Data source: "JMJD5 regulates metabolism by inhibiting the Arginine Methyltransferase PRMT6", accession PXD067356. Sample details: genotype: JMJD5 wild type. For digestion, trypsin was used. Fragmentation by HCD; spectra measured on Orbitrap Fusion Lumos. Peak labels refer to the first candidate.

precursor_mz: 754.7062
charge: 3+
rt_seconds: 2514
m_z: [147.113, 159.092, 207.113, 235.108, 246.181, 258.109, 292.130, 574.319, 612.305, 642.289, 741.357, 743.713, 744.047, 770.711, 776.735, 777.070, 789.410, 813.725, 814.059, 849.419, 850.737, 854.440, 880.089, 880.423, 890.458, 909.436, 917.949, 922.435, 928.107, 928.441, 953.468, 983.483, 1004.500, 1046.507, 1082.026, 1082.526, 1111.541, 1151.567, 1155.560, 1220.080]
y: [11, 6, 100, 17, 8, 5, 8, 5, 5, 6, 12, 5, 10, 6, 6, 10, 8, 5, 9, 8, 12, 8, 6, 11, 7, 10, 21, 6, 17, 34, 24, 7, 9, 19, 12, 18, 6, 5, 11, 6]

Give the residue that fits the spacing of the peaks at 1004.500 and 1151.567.
The spacing comes out at 147.067. That corresponds to phenylalanine (F), residue mass 147.068.

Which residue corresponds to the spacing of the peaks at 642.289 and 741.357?
Spacing 99.068 -> valine (V), residue mass 99.068.

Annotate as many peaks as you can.
147.113 = y(1), 574.319 = y(5), 789.410 = y(7), 890.458 = y(8), 1004.500 = y(9), 1151.567 = y(10), 642.289 = b(5), 741.357 = b(6), 854.440 = b(7), 983.483 = b(8), 1111.541 = b(9)

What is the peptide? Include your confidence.
#1 EIHDFVLEQFNTSQGELQK [99%]

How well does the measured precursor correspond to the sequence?
The expected m/z is 754.7061, making the error +0.2 ppm.

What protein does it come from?
Phosphatidylinositol 4-kinase alpha (PI4KA, P42356, Homo sapiens), residues 398 to 416.